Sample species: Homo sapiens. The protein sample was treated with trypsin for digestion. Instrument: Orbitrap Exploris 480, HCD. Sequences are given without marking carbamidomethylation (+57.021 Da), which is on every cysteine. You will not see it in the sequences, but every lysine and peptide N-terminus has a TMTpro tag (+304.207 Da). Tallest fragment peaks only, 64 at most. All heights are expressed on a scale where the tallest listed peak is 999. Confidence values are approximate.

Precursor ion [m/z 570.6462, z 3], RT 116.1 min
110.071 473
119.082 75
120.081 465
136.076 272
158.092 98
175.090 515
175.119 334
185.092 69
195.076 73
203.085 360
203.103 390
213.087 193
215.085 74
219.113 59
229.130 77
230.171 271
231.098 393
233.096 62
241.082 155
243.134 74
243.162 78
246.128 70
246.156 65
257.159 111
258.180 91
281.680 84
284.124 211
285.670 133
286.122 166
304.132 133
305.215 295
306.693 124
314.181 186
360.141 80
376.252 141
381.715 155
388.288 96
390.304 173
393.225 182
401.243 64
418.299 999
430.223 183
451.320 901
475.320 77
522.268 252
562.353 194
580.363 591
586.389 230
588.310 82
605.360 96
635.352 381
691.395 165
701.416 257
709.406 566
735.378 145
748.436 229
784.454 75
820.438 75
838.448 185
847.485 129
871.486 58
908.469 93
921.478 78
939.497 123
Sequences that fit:
- LPADTCLLEFAR (confidence 99%)
Modifications: only the fixed ones | Molecular formula: C70[13C]7H125N17[15N]2O22S | Calculated mass: 1708.9143 Da | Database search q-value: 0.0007 | Protein match: Lysophosphatidylcholine acyltransferase 1 (LPCAT1, Q8NF37) | Species: Homo sapiens | Precursor neutral mass: 1708.917 Da | Order taken from the database: P2-A3
Annotated peaks: 120.08: Imm-F; 158.09: y1-NH3; 175.12: y1; 229.13: y2-NH3; 246.16: y2; 284.12: int. PAD; 305.22: whole tag; 390.30: a1; 393.23: y3; 418.30: b1; 522.27: y4; 586.39: b3; 635.35: y5; 701.42: b4; 748.44: y6; 784.45: b5-H2O; 908.47: y7